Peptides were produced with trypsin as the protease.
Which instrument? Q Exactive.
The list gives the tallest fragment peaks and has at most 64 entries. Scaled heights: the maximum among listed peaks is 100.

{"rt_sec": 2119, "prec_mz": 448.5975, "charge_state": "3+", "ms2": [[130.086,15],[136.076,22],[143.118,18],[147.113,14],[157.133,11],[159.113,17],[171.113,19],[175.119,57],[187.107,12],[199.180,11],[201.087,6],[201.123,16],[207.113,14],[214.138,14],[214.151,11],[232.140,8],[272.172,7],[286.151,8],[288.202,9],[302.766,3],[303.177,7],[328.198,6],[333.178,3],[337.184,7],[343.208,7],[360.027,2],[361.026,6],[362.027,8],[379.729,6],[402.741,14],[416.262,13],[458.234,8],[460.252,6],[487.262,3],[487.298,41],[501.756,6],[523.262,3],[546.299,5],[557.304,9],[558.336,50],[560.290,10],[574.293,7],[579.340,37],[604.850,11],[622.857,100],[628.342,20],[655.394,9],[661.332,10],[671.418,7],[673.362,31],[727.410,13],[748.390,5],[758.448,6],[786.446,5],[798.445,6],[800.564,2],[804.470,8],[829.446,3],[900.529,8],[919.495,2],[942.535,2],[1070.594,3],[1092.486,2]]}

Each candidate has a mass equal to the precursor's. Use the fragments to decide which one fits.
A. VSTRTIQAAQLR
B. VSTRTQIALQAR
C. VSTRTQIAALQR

C, VSTRTQIAALQR. b and y ions matched to peaks: 10 for A, 11 for B and 13 for C.

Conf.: 0.99
Assignments:
m/z 159.113: a2
m/z 175.119: y1
m/z 187.107: b2
m/z 286.151: y2-NH3
m/z 303.177: y2
m/z 337.184: b6++
m/z 416.262: y3
m/z 487.262: int(TRTQ)
m/z 487.298: y4
m/z 558.336: y5
m/z 579.340: y10++
m/z 622.857: y11++
m/z 671.418: y6
m/z 673.362: b6
m/z 758.448: a7
m/z 786.446: b7
m/z 900.529: y8